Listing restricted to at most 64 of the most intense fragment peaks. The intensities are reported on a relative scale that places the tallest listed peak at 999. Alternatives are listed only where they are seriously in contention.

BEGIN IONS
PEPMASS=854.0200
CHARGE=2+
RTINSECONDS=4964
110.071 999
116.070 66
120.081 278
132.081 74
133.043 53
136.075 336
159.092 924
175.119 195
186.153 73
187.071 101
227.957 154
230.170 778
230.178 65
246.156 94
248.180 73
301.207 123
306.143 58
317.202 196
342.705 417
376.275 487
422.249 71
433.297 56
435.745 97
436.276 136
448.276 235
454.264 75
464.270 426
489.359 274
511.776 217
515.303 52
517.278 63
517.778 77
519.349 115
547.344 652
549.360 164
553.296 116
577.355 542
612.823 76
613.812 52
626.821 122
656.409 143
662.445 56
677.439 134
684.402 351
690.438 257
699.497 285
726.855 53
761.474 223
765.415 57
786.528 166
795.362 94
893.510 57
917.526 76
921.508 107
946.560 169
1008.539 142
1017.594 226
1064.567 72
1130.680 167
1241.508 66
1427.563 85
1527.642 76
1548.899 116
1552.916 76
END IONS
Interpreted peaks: {"y1 +K[TMT6plex]": 376.275, "y2 +L": 489.359, "y4 +PL": 699.497, "y5 +S": 786.528, "y6 +C[Carbamidomethyl]": 946.560, "y7 +A": 1017.594, "y8 +I": 1130.680, "b1 +[TMT6plex]-S": 317.202, "b2 +F": 464.270, "b3 +I": 577.355, "b4 +I": 690.438, "b5 +A": 761.474, "b6 +C[Carbamidomethyl]": 921.508, "b7 +S": 1008.539, "a2": 436.276, "a3": 549.360, "a4": 662.445, "a6": 893.510, "immonium F": 120.081, "immonium C(cam)": 133.043, "whole tag": 230.170}
Possible identities:
#1 [TMT6plex]-SFIIAC[Carbamidomethyl]SPLLK[TMT6plex]: confident, 99%
Modified residues: a TMT 6/10/11-plex tag on the N-terminus, carbamidomethylation on C6 and a TMT 6/10/11-plex tag on K11
Elemental formula: C74[13C]8H137N15[15N]2O19S
Bond coverage: 9 of 10
Organism: Drosophila melanogaster

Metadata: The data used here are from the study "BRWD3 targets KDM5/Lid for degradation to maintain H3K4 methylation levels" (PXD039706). This one is from Drosophila melanogaster. The proteins underwent trypsin digestion. Tandem mass spectra were obtained on Orbitrap Fusion by means of HCD fragmentation.